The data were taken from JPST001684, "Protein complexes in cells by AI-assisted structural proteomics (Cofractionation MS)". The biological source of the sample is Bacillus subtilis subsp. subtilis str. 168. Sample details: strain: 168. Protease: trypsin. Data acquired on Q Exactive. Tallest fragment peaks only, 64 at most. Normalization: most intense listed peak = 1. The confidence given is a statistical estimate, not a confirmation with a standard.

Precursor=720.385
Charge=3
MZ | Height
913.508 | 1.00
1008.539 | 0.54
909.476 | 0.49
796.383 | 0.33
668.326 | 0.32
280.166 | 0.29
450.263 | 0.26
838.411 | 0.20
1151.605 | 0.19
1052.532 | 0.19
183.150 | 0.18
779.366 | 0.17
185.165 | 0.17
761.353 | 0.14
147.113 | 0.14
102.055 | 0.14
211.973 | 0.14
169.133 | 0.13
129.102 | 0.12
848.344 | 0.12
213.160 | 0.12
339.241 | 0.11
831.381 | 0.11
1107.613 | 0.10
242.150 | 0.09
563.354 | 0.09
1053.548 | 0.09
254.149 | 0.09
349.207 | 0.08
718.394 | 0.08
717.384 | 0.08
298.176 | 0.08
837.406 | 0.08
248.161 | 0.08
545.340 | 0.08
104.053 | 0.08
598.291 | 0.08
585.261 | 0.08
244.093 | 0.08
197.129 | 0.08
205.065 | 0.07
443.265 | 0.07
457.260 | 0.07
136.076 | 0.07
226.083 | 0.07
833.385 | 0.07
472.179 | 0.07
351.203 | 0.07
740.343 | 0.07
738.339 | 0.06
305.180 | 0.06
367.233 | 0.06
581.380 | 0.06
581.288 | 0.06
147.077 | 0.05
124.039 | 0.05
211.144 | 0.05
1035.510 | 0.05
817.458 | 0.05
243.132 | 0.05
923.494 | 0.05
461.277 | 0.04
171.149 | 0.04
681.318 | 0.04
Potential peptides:
1. VGPLTIGGNNEVVIQSMTTTK (very strong, 99%)
Theoretical neutral mass: 2158.1304 Da; Share of listed intensity explained: 53%; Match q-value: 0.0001; Protein: 4-hydroxy-3-methylbut-2-en-1-yl diphosphate synthase (flavodoxin) (ispG, P54482); Location: 17-37; Taxon: Bacillus subtilis; Neutral mass: 2158.133 Da; Order not shown by the fragments: V1-P3, T5-N10
Ions assigned: 102.055 E immonium; 104.053 M immonium; 129.102 a_2; 147.113 y_1; 183.150 internal-PL-CO; 185.165 internal-VI-CO; 211.144 internal-PL; 213.160 internal-VI; 226.083 internal-NE-H2O; 242.150 internal-IQ; 244.093 internal-NE; 248.161 y_2; 254.149 b_3; 339.241 a_4; 349.207 y_3; 367.233 b_4; 450.263 y_4; 563.354 b_6-H2O; 581.288 y_5; 668.326 y_6; 779.366 y_7-NH3; 796.383 y_7; 909.476 y_8; 923.494 b_10; 1008.539 y_9; 1035.510 b_11-NH3; 1052.532 b_11; 1107.613 y_10; 1151.605 b_12